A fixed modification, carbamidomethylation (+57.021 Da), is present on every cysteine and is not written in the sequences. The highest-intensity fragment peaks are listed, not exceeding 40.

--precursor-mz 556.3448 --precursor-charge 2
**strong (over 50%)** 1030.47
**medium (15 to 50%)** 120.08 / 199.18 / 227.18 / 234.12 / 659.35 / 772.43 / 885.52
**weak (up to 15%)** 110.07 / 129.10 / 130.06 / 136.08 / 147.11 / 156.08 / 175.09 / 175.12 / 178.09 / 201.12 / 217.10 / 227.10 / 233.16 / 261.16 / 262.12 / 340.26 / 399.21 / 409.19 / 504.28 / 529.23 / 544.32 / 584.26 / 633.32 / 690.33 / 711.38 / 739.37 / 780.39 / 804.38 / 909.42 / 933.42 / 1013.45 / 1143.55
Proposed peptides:
- LLILDQIQR 99%
Monoisotopic mass: 1110.6761 Da; Precursor neutral mass: 1110.675 Da
Peak labels: {"y_1": 175.12, "a_2": 199.18, "b_2": 227.18, "b_3": 340.26, "y_4": 544.32, "y_5": 659.35, "y_6": 772.43, "y_7": 885.52}

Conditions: Source species: Nicotiana benthamiana. Recorded for this sample: material: leaf nuclear fractions and isolated Cajal bodies; extract: fluorescence-activated sorted nuclei and particles, crosslink reversed; method: label-free, Orbitrap Exploris 480, top20 HCD; pooled peak list. Protease: trypsin. The peak lists were processed by MaxQuant, which moves fragments of known charge to their 1+ m/z.